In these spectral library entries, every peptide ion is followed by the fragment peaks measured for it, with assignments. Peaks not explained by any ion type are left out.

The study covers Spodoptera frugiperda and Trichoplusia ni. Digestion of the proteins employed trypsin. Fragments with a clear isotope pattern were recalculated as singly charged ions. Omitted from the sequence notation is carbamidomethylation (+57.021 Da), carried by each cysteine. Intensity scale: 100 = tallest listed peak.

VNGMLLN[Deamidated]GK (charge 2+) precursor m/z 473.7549
847.436 12 [y8] / 733.391 16 [y7] / 545.325 23 [y5] / 432.245 43 [y4] / 416.194 7 [int(NGML)] / 414.235 17 [y4-H2O] / 319.161 100 [y3] / 303.112 24 [int(NGM)] /
302.155 20 [int(GML)] / 301.151 14 [y3-H2O] / 271.140 15 [b3] / 214.118 22 [b2] / 204.134 68 [y2] / 197.092 21 [b2-NH3] / 187.108 35 [y2-NH3] / 186.123 17 [a2] /
147.113 52 [y1] / 130.086 29 [y1-NH3] / 129.102 53 [y1-H2O]
Confidence: near certain

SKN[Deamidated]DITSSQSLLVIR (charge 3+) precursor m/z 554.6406
1002.600 7 [y9] / 828.534 17 [y7] / 811.510 16 [y7-NH3] / 810.521 9 [y7-H2O] / 700.472 88 [y6] / 660.321 9 [b6] / 642.308 9 [b6-H2O] / 613.440 43 [y5] /
559.271 15 [b5] / 531.280 9 [a5] / 500.356 100 [y4] / 446.189 15 [b4] / 445.193 7 [int(N[Deamidated]DIT)] / 387.272 57 [y3] / 288.203 31 [y2] / 271.177 21 [y2-NH3] /
231.061 9 [int(N[Deamidated]D)] / 227.176 16 [int(LL)] / 216.134 22 [b2] / 216.099 14 [int(SQ)] / 215.139 7 [int(IT)] / 213.160 32 [int(LV)] / 201.124 22 [int(SL)] / 199.181 29 [int(LL-CO)] /
198.088 8 [int(SQ-H2O)] / 197.128 8 [int(IT-H2O)] / 185.165 50 [int(LV-CO)] / 175.119 68 [y1] / 173.129 21 [int(SL-CO)] / 158.093 10 [y1-NH3]
Confidence: very likely

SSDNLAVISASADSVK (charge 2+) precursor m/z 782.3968
1047.569 85 [y11] / 976.532 62 [y10] / 877.462 100 [y9] / 764.379 83 [y8] / 677.347 28 [y7] / 606.310 26 [y6] / 588.262 21 [b6] / 571.235 25 [b6-NH3] /
519.278 16 [y5] / 517.225 34 [b5] / 500.199 21 [b5-NH3] / 489.230 17 [a5] / 448.238 24 [y4] / 404.141 26 [b4] / 333.213 36 [y3] / 175.071 18 [b2] /
147.113 37 [y1] / 130.086 18 [y1-NH3] / 129.102 35 [y1-H2O]
Confidence: near certain